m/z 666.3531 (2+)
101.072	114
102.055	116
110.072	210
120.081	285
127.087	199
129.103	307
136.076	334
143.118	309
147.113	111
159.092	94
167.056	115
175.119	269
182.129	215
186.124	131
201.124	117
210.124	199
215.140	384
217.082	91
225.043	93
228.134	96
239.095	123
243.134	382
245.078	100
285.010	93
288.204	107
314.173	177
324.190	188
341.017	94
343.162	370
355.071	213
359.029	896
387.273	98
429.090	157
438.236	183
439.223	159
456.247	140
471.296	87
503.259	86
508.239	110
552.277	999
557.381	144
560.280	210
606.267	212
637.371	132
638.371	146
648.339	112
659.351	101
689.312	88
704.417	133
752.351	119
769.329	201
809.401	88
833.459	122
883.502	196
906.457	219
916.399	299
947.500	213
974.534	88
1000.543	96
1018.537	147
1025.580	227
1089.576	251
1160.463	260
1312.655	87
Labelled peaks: 102.06: E immonium | 175.12: y(1)+ | 215.14: a(2)+ | 243.13: b(2)+ | 288.20: y(2)+ | 314.17: b(3)+ | 387.27: y(3)+ | 557.38: y(5)+ | 704.42: y(6)+ | 833.46: y(7)+ | 883.50: y(8)-CH4SO+ | 947.50: y(8)+ | 1018.54: y(9)+ | 1025.58: y(10)-CH4SO+ | 1089.58: y(10)+
Top candidate: LEAANEM[Oxidation]GLVLR
Posterior probability: 99%
Alternatives: none close
Modifications: oxidation on M7
Formula: C56H98N16O19S
Share of listed intensity explained: 24%
Bond coverage: 9 of 11
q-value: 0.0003
Precursor neutral mass: 1330.692 Da
Order not shown by the fragments: L1-E2, G8-L9

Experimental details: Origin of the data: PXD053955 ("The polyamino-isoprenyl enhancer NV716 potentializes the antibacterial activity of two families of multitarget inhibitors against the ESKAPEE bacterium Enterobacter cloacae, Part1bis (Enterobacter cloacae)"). Taxonomy: Enterobacter cloacae. Sample conditions: strain: ATCC 23355; material: cell lysate; extract: streptavidin enrichment of click-labelled proteins. Proteins were proteolysed with trypsin. Measured on Q Exactive Plus. The peak lists were processed by MaxQuant, which moves fragments of known charge to their 1+ m/z.